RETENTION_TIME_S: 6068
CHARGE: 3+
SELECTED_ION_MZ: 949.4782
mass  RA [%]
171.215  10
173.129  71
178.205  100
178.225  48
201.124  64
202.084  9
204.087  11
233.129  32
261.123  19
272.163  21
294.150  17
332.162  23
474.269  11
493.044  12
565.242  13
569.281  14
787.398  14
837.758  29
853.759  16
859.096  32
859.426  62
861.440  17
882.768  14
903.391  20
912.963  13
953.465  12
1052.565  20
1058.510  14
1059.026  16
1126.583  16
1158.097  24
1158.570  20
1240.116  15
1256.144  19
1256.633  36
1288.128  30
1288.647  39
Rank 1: SLAPYAQDAQEKLNHQLEGLAFQM(+15.99)K
ID confidence: high
PTMs: oxidation on M24
Formula: C125H196N34O40S
Calculated monoisotopic mass: 2845.4069 Da
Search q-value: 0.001
Stretches of unproven order: S1-L2, P4-Y5, A6-Q7, D8-Q16, L17-A21, F22-Q23, M24-K25
Fragment annotation: 173.129 = a2, 201.124 = b2, 859.426 = y22 3+ M+1, 859.096 = y22 3+, 1288.128 = y22 2+, 1158.097 = y20 2+, 332.162 = int. APY, 272.163 = b3, 1052.565 = y9, 1256.144 = y22-CH4SO 2+, 294.150 = y2, 1058.510 = y18 2+, 569.281 = y4

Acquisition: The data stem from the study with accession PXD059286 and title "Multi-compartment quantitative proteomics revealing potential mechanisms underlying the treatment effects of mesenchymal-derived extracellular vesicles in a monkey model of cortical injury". Material from Macaca mulatta was analysed. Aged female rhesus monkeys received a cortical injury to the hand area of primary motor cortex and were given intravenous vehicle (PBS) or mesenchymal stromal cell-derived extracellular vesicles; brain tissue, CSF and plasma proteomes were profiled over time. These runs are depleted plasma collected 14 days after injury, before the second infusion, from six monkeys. The sample: material: depleted plasma; health: cortical injury of primary motor cortex; time: 14 days after injury (before second infusion). Digestion: trypsin. Spectra from Orbitrap Fusion Lumos, fragmentation method HCD.